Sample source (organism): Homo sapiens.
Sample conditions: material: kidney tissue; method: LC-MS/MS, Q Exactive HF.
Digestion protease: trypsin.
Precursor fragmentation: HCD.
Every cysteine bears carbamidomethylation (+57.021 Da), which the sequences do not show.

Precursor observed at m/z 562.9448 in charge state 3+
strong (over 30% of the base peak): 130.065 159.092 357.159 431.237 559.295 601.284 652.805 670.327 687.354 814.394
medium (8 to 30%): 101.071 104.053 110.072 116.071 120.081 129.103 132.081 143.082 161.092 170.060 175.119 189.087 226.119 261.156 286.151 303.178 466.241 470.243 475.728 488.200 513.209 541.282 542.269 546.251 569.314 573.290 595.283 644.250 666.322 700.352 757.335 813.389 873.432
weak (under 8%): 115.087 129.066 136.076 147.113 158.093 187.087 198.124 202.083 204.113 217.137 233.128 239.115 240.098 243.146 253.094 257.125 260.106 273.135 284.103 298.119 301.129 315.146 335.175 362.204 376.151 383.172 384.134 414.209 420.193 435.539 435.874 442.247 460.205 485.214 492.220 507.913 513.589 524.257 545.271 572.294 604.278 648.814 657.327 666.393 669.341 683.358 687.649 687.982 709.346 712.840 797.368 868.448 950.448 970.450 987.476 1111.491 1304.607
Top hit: MPQMIVNWQQQQR [99%]
Theoretical neutral mass: 1685.8130 Da | Error: -0.3 ppm | Share of listed intensity explained: 56% | Bond coverage: 10 of 12 | Protein match: Large ribosomal subunit protein mL64 (GADD45GIP1, Q8TAE8) | Organism: Homo sapiens
Peak identities: 159.092 imm W, 559.295 y4, 687.354 y5, 601.284 b5, 357.159 b3, 814.394 b7, 670.327 y5-NH3, 431.237 y3, 226.119 int(PQ), 488.200 b4, 175.119 y1, 104.053 imm M, 470.243 int(PQMI), 700.352 b6, 101.071 imm Q, 542.269 y4-NH3, 303.178 y2, 873.432 y6, 573.290 a5, 286.151 y2-NH3, 569.314 int(PQMIV), 541.282 y4-H2O, 987.476 y7, 273.135 int(NW-CO), 460.205 a4, 158.093 y1-NH3, 414.209 y3-NH3, 301.129 int(NW), 797.368 b7-NH3, 315.146 int(WQ), 683.358 int(PQMIVN), 657.327 y10-NH3^2, 970.450 y7-NH3, 257.125 int(QQ), 260.106 int(QM), 198.124 int(PQ-CO)